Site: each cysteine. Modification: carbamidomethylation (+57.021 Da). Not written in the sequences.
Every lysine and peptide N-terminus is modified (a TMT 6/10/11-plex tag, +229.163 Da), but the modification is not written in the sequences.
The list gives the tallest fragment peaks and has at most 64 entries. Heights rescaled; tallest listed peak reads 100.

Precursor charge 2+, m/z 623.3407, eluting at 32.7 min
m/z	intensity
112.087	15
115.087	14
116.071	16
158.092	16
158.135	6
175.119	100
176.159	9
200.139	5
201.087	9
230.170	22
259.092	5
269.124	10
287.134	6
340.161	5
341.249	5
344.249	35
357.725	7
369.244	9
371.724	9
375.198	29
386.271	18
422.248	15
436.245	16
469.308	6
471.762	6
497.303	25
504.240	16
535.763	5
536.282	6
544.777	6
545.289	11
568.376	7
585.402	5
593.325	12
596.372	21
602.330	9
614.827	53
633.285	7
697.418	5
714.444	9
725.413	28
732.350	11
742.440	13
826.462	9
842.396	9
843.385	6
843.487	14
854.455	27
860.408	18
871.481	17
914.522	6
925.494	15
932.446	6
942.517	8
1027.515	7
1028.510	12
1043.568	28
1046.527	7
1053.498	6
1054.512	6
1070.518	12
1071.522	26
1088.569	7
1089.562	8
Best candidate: RQVEEAER, confident
Formula: C48[13C]4H89N16[15N]O18; Calculated mass: 1244.6676 Da; Precursor mass error: -0.6 ppm; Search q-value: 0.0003; Organism: Homo sapiens; Observed mass: 1244.667 Da
Peaks accounted for:
* 175.12 = y1+
* 375.20 = y3+
* 504.24 = y4+
* 633.29 = y5+
* 732.35 = y6+
* 860.41 = y7+
* 386.27 = b1+
* 742.44 = b4+
* 371.72 = b4++
* 871.48 = b5+
* 436.25 = b5++
* 942.52 = b6+
* 471.76 = b6++
* 536.28 = b7++
* 158.09 = y1-NH3+
* 287.13 = y2-NH3+
* 842.40 = y7-H2O+
* 843.39 = y7-NH3+
* 497.30 = b2-NH3+
* 596.37 = b3-NH3+
* 725.41 = b4-NH3+
* 854.46 = b5-NH3+
* 925.49 = b6-NH3+
* 585.40 = a3+
* 714.44 = a4+
* 843.49 = a5+
* 914.52 = a6+
* 614.83 = precursor-NH3++
* 201.09 = int. EA
* 259.09 = int. EE
* 112.09 = immonium R-NH3
* 230.17 = cleaved tag

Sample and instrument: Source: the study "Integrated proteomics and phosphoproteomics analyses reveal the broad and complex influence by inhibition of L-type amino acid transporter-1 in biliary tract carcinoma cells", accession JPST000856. The material is from Homo sapiens. The sample: strain: KKU-213; material: biliary tract cancer cells; extract: whole proteome. Proteins were cut into peptides with trypsin. Measured on Q Exactive.